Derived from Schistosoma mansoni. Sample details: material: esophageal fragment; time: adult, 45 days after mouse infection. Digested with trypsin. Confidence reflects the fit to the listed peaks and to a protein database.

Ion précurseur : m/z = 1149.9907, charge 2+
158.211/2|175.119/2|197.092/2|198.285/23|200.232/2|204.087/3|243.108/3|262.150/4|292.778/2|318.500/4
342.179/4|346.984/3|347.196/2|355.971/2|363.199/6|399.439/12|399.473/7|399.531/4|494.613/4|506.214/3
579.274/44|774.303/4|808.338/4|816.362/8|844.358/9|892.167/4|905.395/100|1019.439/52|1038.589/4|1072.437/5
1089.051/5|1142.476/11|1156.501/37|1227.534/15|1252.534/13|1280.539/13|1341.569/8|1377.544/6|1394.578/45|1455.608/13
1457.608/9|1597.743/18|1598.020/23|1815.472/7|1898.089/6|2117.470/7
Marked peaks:
  175.12 y1
  262.15 y2
  363.20 y3
  579.27 y5
  808.34 y7
  905.40 y8
  1019.44 y9
  1156.50 y10
  1227.53 y11
  1341.57 y12
  1455.61 y13
  342.18 b3
  844.36 b7
  1072.44 b9
  1280.54 b11
  1394.58 b12
  197.09 b2-NH3
  1377.54 b12-NH3
  816.36 a7
  243.11 int. NQ
Interpretation: VNQYDSHNNAHNPNDSETSR - confident
Formula: C91H135N33O38
Calculated monoisotopic mass: 2297.9646 Da
Precursor error: +1.0 ppm
Bonds covered: 12 of 19
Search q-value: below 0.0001
Source protein: UDP-N-acetylglucosamine diphosphorylase (A0A3Q0KF45)
Position in protein: 313-332
Organism: Schistosoma mansoni
Residues whose order the peaks leave open: V1-Q3, Y4-H7, N14-D15, S16-E17